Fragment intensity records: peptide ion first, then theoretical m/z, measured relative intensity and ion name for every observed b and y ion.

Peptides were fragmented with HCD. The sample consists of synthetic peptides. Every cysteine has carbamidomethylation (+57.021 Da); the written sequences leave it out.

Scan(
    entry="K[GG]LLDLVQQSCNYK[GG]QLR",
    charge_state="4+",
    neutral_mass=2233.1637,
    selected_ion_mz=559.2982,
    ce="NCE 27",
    mzs=np.array([175.119, 288.203, 292.674, 329.703, 349.216, 356.229, 398.750, 411.235, 416.262, 462.779, 468.257, 469.313, 480.233, 513.256, 548.272, 570.325, 584.340, 591.788, 655.817, 658.399, 697.424, 719.846, 769.381, 796.493, 821.463, 924.551, 935.506, 1095.536, 1182.568, 1310.627]),
    intensities=np.array([0.11, 0.08, 0.01, 0.01, 0.02, 0.06, 0.03, 0.04, 0.19, 0.01, 0.07, 0.05, 0.04, 0.04, 0.07, 0.01, 0.24, 0.19, 0.14, 0.13, 1.00, 0.23, 0.07, 0.19, 0.09, 0.01, 0.15, 0.04, 0.07, 0.01]),
    ann=["y1", "y2", "b4^2", "y4^2", "b5^2", "b2", "b6^2", "y5^2", "y3", "b7^2", "y6^2", "b3", "y10^3", "y11^3", "y7^2", "b9^2", "b4", "y8^2", "y9^2", "y4", "b5", "y10^2", "y11^2", "b6", "y5", "b7", "y6", "y7", "y8", "y9"]
)

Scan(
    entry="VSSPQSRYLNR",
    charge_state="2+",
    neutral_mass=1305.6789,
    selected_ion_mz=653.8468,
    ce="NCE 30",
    mzs=np.array([175.119, 187.108, 289.162, 402.246, 517.281, 560.797, 565.309, 604.313, 742.384, 905.448, 1018.532, 1132.575]),
    intensities=np.array([1.00, 0.26, 0.07, 0.07, 0.56, 0.41, 0.30, 0.33, 0.07, 0.07, 0.19, 0.93]),
    ann=["y1", "b2", "y2", "y3", "y8^2", "y9^2", "y4", "y10^2", "b7", "b8", "b9", "b10"]
)

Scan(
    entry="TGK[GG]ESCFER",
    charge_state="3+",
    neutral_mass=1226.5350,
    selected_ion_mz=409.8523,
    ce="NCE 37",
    mzs=np.array([159.076, 175.119, 226.119, 304.162, 401.214, 451.230, 611.261, 698.293, 827.335]),
    intensities=np.array([0.12, 0.82, 0.15, 0.53, 0.09, 1.00, 0.39, 0.74, 0.72]),
    ann=["b2", "y1", "y3^2", "y2", "b3", "y3", "y4", "y5", "y6"]
)

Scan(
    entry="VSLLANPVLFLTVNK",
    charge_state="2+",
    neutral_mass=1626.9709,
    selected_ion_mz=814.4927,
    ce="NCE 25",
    mzs=np.array([147.113, 187.108, 261.156, 300.192, 360.224, 413.276, 461.272, 484.313, 515.818, 572.840, 574.356, 598.356, 664.900, 721.424, 764.958, 794.477, 834.508, 907.561, 933.577, 1030.630, 1054.630, 1144.672, 1167.714, 1215.710, 1328.794, 1441.878]),
    intensities=np.array([0.02, 0.04, 0.09, 0.19, 0.05, 0.13, 0.14, 0.12, 0.04, 0.03, 0.09, 0.16, 0.04, 0.21, 0.02, 0.02, 0.09, 0.03, 0.05, 1.00, 0.02, 0.58, 0.02, 0.53, 0.16, 0.02]),
    ann=["y1", "b2", "y2", "b3", "y3", "b4", "y4", "b5", "y9^2", "y10^2", "y5", "b6", "y12^2", "y6", "y14^2", "b8", "y7", "b9", "y8", "y9", "b10", "y10", "b11", "y11", "y12", "y13"]
)

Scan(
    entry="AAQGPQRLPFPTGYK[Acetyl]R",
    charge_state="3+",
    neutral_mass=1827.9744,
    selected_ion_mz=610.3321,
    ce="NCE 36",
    mzs=np.array([136.074, 143.081, 175.119, 271.140, 328.162, 345.224, 355.191, 382.208, 411.733, 460.259, 508.288, 565.309, 638.862, 666.357, 709.374, 751.417, 763.410, 779.928, 822.458, 843.957, 879.476, 910.478, 1007.531, 1066.579, 1120.615]),
    intensities=np.array([0.05, 0.18, 0.20, 0.06, 0.03, 0.03, 0.05, 0.19, 0.01, 0.03, 0.04, 0.29, 0.05, 0.39, 0.11, 0.42, 1.00, 0.74, 0.13, 0.12, 0.06, 0.10, 0.30, 0.09, 0.07]),
    ann=["imm(Y)", "b2", "y1", "b3", "b4", "y2", "b7^2", "y6^2", "b8^2", "b9^2", "y3", "y4", "y10^2", "y5", "b7", "y12^2", "y6", "y13^2", "b8", "y14^2", "y15^2", "y7", "y8", "b10", "y9"]
)

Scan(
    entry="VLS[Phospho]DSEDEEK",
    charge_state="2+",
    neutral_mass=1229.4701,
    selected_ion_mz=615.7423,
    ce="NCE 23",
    mzs=np.array([147.113, 213.160, 276.155, 380.158, 405.198, 495.185, 520.225, 566.208, 649.268, 736.300, 851.326, 1018.325, 1131.409]),
    intensities=np.array([0.06, 0.50, 0.07, 0.08, 0.04, 0.05, 0.07, 0.29, 0.04, 0.13, 0.11, 1.00, 0.09]),
    ann=["y1", "b2", "y2", "b3", "y3", "b4", "y4", "y9^2", "y5", "y6", "y7", "y8", "y9"]
)

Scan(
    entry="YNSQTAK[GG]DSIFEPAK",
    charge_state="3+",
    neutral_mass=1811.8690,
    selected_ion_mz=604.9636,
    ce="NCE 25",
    mzs=np.array([147.113, 218.150, 278.114, 296.160, 315.203, 352.703, 365.146, 396.219, 444.245, 454.217, 493.204, 511.731, 555.247, 574.801, 591.314, 594.252, 610.320, 611.789, 660.843, 665.289, 685.323, 704.398, 724.873, 749.844, 768.389, 791.430, 825.410, 906.457, 1022.454, 1109.486, 1148.595, 1219.632, 1222.570, 1320.679]),
    intensities=np.array([0.07, 0.03, 0.51, 0.03, 0.57, 0.03, 0.12, 0.02, 0.16, 0.04, 0.06, 0.08, 0.05, 0.30, 1.00, 0.11, 0.19, 0.04, 0.30, 0.09, 0.02, 0.31, 0.07, 0.02, 0.91, 0.37, 0.40, 0.49, 0.03, 0.04, 0.07, 0.04, 0.03, 0.05]),
    ann=["y1", "y2", "b2", "y5^2", "y3", "y6^2", "b3", "y7^2", "y4", "b7^2", "b4", "b8^2", "b9^2", "y9^2", "y5", "b5", "y10^2", "b10^2", "y11^2", "b6", "b11^2", "y6", "y12^2", "b12^2", "y13^2", "y7", "y14^2", "y8", "b8", "b9", "y9", "y10", "b10", "y11"]
)

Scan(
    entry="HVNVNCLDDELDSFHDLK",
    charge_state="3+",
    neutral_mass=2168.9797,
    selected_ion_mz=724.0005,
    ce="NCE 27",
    mzs=np.array([147.113, 237.135, 260.197, 282.648, 351.178, 362.663, 373.695, 375.224, 419.205, 431.209, 450.246, 476.719, 487.751, 512.283, 534.232, 552.272, 564.289, 609.786, 659.351, 667.299, 724.320, 746.383, 837.404, 860.878, 861.410, 898.389, 910.412, 952.431, 955.902, 967.433, 974.494, 1012.444, 1016.968, 1067.458, 1103.537, 1196.500, 1218.564, 1333.591, 1424.611, 1446.675]),
    intensities=np.array([0.10, 0.12, 0.17, 0.04, 0.03, 0.12, 0.07, 0.06, 0.03, 0.03, 0.09, 0.02, 0.06, 0.07, 0.03, 0.03, 0.11, 0.04, 0.04, 0.03, 1.00, 0.12, 0.07, 0.03, 0.27, 0.01, 0.01, 0.09, 0.11, 0.08, 0.14, 0.04, 0.04, 0.08, 0.06, 0.11, 0.08, 0.12, 0.02, 0.02]),
    ann=["y1", "b2", "y2", "b5^2", "b3", "b6^2", "y6^2", "y3", "b7^2", "y7^2", "b4", "b8^2", "y8^2", "y4", "b9^2", "y9^2", "b5", "y10^2", "y5", "y11^2", "b6", "y6", "b7", "y14^2", "y7", "b15^2", "y15^2", "b8", "b16^2", "y16^2", "y8", "b17^2", "y17^2", "b9", "y9", "b10", "y10", "y11", "b12", "y12"]
)

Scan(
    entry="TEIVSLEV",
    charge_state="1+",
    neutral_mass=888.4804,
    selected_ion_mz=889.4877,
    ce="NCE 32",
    mzs=np.array([231.098, 247.129, 344.182, 360.213, 443.250, 447.245, 530.282, 546.313, 643.366, 772.409]),
    intensities=np.array([1.00, 0.07, 0.86, 0.03, 0.13, 0.03, 0.10, 0.01, 0.03, 0.02]),
    ann=["b2", "y2", "b3", "y3", "b4", "y4", "b5", "y5", "b6", "b7"]
)

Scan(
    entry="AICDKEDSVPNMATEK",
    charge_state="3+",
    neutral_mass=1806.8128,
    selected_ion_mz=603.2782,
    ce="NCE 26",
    mzs=np.array([147.113, 185.128, 276.155, 377.203, 395.692, 448.240, 460.186, 509.729, 579.281, 693.324, 732.338, 790.376, 812.353, 832.351, 919.383, 1018.451]),
    intensities=np.array([0.03, 0.09, 0.01, 0.02, 0.82, 0.01, 0.05, 0.01, 0.05, 0.08, 0.03, 1.00, 0.33, 0.03, 0.31, 0.17]),
    ann=["y1", "b2", "y2", "y3", "y7^2", "y4", "b4", "b9^2", "y5", "y6", "y13^2", "y7", "y14^2", "b7", "b8", "b9"]
)

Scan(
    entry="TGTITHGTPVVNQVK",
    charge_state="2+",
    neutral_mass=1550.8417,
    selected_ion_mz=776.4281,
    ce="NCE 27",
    mzs=np.array([147.113, 246.181, 260.124, 373.208, 374.240, 474.256, 483.256, 488.283, 532.790, 539.804, 587.351, 589.812, 590.328, 611.315, 646.870, 653.841, 668.336, 697.394, 703.375, 725.904, 769.384, 783.472, 884.520, 941.541, 965.505, 1064.573, 1078.600, 1178.616, 1179.648, 1306.675, 1405.743]),
    intensities=np.array([0.17, 0.18, 0.18, 0.07, 0.08, 0.13, 0.06, 0.26, 0.05, 0.38, 0.19, 0.11, 0.58, 0.36, 0.15, 0.38, 0.14, 0.10, 0.12, 0.05, 0.52, 0.63, 0.23, 1.00, 0.29, 0.33, 0.64, 0.16, 0.42, 0.24, 0.15]),
    ann=["y1", "y2", "b3", "b4", "y3", "b5", "b10^2", "y4", "b11^2", "y10^2", "y5", "b12^2", "y11^2", "b6", "y12^2", "b13^2", "b7", "y13^2", "b14^2", "y14^2", "b8", "y7", "y8", "y9", "b10", "b11", "y10", "b12", "y11", "b13", "b14"]
)